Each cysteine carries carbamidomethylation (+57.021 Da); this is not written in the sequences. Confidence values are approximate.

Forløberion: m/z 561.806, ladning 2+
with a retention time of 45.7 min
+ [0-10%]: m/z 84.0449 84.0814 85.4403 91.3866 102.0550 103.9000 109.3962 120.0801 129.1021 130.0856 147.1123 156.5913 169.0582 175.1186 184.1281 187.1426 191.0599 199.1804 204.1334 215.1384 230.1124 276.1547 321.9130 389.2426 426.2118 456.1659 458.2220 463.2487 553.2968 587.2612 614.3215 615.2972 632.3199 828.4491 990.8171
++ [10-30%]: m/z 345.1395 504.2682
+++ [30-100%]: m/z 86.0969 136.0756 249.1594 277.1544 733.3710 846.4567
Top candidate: YLITQDLEK 99%
Elemental formula: C51H83N11O17; Share of listed intensity explained: 91%; Bond coverage: 7 of 8; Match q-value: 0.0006; Neutral mass: 1121.597 Da
Ions assigned: imm(E-H2O) 84.0449, imm(K-NH3) 84.0814, imm(L/I) 86.0969, imm(E) 102.0550, y1-H2O 129.1021, y1-NH3 130.0856, imm(Y) 136.0756, y1 147.1123, internal-IT-CO 187.1426, internal-IT 215.1384, internal-TQ 230.1124, a2 249.1594, y2 276.1547, b2 277.1544, internal-TQD 345.1395, y3 389.2426, internal-ITQD 458.2220, y4 504.2682, precursor-NH3++ 553.2968, y5-NH3 615.2972, y5 632.3199, y6 733.3710, y7-H2O 828.4491, y7 846.4567

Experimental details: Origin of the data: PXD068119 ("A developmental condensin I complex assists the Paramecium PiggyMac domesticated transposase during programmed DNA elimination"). Sample origin: Paramecium tetraurelia. Protease: trypsin. For these measurements the instrument was timsTOF Pro 2.